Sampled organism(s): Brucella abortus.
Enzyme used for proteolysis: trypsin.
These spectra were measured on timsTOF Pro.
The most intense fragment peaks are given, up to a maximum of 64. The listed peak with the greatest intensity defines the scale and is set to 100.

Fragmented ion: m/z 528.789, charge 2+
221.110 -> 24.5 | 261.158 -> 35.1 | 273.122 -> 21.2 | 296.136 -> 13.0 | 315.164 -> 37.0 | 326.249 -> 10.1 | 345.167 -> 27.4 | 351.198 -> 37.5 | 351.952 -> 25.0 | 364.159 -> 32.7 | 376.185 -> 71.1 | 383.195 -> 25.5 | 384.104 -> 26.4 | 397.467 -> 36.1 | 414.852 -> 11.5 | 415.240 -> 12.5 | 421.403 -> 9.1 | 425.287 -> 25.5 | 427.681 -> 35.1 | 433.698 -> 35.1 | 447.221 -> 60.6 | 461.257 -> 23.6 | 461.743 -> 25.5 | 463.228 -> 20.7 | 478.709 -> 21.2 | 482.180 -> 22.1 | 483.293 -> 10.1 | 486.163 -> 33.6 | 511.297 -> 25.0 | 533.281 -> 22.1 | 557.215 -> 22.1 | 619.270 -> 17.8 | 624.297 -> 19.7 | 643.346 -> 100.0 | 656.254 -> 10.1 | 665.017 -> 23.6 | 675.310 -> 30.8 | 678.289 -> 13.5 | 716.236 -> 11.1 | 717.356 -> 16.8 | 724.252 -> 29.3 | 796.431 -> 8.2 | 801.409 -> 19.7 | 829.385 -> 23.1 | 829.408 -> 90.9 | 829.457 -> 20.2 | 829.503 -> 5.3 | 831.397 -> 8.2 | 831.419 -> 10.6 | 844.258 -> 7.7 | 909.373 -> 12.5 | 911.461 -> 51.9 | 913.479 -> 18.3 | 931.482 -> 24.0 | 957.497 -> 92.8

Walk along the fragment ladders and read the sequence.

Precursor m/z = 528.789, charge = 2+, neutral mass = 1055.563 Da.

The y ladder begins at 19.018 (water plus a proton) and is read from the C-terminus:
y2 261.158: +242.140 = tentatively E + L/I, or K + N, order unknown
y3 376.185: +115.027 = D
y4 447.221: +71.036 = A
y6 643.346: +196.125 = tentatively P + V, order unknown
y(n) 829.408: +186.062 = tentatively W, or A + D, or E + G, order unknown
y(n) 957.497: +128.089 = K
From the end of the y ladder to the whole peptide (MH+): 99.07 = V

b series from the N-terminal end, starting value H+ (1.007):
b(n) 511.297: +510.290 = residues left unassigned
b(n) 796.431: +285.134 = tentatively E + R, or V + W, order unknown
Step from the last b ion to MH+ less water: 242.13 = tentatively E + L/I, or K + N, order unknown

From b 511.297, y 643.346 and the neutral mass: 97.07 = P
From b 511.297, y 447.221 and the neutral mass: 99.06 = V

Together the steps give VK[186.062]PVAD[242.140], with each open stretch written as its mass.

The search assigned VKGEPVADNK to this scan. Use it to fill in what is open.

- GE: calculated 186.064, observed 186.062
- NK: calculated 242.138, observed 242.140
Its calculated mass is 1055.561 Da, and the precursor gives 1055.563.

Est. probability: 99%
Matched peaks: y2+ (261.16) | y3+ (376.19) | GEPV internal (383.20) | y4+ (447.22) | a5+ (483.29) | b5+ (511.30) | y6+ (643.35) | b8+ (796.43) | y8+ (829.41) | y9+ (957.50)